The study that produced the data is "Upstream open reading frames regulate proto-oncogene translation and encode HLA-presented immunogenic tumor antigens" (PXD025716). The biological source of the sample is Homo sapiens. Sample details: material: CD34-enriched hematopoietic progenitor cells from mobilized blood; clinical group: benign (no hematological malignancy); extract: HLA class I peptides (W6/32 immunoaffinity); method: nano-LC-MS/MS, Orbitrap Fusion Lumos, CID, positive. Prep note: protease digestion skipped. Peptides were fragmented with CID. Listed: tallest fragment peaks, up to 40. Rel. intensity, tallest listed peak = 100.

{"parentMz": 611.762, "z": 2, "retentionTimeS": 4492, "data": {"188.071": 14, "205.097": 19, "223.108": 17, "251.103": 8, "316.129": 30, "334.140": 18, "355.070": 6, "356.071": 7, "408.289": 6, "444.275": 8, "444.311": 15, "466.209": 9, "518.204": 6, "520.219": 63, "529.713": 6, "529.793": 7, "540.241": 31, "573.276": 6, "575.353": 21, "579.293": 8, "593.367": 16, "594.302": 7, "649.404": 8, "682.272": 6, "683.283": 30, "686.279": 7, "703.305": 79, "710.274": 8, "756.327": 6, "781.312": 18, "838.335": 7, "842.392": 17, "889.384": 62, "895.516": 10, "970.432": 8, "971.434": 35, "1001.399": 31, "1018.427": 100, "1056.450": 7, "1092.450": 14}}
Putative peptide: QEGPQYWEW (confident)
Formula: C58H71N13O17 | Bonds covered: 4 of 8 | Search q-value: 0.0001 | Protein: HLA class I histocompatibility antigen, alpha chain F (HLA-F, P30511) | Stretches of unproven order: Q1-Q5
Peaks accounted for: y1 = 205.097; y2-H2O = 316.129; y2 = 334.140; y3 = 520.219; b5 = 540.241; y4 = 683.283; b6-NH3 = 686.279; b6 = 703.305; b7 = 889.384; b8-NH3 = 1001.399; b8 = 1018.427